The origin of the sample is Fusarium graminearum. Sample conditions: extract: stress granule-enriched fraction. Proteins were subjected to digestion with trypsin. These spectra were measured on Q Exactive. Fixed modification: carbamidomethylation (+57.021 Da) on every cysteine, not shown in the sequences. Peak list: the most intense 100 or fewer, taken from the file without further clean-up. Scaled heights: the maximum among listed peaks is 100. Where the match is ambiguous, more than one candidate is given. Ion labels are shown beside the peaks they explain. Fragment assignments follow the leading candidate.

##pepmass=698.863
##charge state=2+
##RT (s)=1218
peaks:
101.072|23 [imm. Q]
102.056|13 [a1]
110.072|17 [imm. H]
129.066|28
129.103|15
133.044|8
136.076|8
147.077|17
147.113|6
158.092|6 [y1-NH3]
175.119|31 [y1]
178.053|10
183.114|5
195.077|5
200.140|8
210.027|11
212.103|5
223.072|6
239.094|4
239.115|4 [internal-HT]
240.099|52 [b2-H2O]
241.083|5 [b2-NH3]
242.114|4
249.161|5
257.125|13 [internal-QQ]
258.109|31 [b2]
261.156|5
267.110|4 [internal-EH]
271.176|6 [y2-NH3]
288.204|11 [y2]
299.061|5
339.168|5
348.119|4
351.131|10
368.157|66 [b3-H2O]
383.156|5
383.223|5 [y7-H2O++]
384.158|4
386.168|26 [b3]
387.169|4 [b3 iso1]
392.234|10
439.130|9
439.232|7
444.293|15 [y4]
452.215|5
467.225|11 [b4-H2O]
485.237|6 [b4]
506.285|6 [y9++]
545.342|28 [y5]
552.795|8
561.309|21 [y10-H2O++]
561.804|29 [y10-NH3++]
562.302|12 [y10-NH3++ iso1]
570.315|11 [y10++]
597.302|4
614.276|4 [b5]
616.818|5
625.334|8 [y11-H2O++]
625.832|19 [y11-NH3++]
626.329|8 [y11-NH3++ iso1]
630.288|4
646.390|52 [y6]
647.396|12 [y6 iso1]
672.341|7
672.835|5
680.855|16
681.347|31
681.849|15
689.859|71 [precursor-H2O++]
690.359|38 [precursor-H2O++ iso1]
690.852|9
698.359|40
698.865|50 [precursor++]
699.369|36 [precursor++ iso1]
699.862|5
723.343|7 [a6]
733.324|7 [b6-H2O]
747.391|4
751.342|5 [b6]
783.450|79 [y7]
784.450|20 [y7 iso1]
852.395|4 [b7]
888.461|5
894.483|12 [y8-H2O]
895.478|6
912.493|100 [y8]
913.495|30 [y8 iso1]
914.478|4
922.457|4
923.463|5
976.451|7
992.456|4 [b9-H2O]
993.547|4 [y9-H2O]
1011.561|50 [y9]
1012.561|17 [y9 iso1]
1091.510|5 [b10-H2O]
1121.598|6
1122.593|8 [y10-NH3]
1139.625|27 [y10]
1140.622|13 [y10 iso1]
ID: EQQVEHTTGVLR, probability 0.99
Mods: none
Calculated monoisotopic mass: 1395.7106 Da
Bonds covered: 9 of 11
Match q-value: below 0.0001